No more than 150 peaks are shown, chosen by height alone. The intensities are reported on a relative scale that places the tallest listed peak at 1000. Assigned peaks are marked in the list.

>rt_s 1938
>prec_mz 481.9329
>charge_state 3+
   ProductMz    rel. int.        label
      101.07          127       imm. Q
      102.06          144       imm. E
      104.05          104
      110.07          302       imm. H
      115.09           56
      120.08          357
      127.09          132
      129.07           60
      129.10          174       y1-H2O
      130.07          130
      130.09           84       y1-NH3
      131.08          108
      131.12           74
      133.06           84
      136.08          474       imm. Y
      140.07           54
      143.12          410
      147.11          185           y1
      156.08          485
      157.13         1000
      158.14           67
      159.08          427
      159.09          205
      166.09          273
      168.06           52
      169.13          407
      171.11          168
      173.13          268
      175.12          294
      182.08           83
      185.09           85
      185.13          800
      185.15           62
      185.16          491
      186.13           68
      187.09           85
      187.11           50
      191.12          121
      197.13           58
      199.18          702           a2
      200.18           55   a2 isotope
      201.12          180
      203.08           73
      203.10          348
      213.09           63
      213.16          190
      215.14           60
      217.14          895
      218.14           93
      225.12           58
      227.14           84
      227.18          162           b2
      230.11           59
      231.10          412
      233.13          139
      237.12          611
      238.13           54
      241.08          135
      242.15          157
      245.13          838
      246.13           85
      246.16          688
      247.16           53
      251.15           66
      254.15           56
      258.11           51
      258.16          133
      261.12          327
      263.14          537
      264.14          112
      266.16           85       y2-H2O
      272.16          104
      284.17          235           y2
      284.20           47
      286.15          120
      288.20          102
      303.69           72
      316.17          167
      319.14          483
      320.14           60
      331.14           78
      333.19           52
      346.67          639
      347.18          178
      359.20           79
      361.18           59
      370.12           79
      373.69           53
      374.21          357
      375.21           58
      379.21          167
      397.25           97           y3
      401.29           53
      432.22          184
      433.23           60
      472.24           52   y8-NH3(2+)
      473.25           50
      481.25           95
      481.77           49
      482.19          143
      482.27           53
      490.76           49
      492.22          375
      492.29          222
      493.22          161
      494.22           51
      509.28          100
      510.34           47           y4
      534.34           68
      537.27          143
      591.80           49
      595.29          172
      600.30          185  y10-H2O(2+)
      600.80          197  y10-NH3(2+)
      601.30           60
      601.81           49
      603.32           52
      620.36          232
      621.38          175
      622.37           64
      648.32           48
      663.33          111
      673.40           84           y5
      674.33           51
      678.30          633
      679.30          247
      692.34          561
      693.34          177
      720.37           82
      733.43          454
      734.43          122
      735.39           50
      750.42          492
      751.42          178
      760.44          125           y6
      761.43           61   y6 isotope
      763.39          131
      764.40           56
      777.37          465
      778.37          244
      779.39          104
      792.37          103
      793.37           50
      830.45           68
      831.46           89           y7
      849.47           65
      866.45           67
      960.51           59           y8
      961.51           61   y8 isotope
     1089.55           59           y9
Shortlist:
  IIQEEASYLLHK, 90%
Formula: C66H106N16O20; Calculated mass: 1442.7769 Da; Matched intensity: 14%; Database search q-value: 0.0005

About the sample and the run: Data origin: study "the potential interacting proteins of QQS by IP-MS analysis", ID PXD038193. The sample is from Arabidopsis thaliana. Proteins were cut into peptides with trypsin. Mass spectrometer LTQ, fragmentation HCD.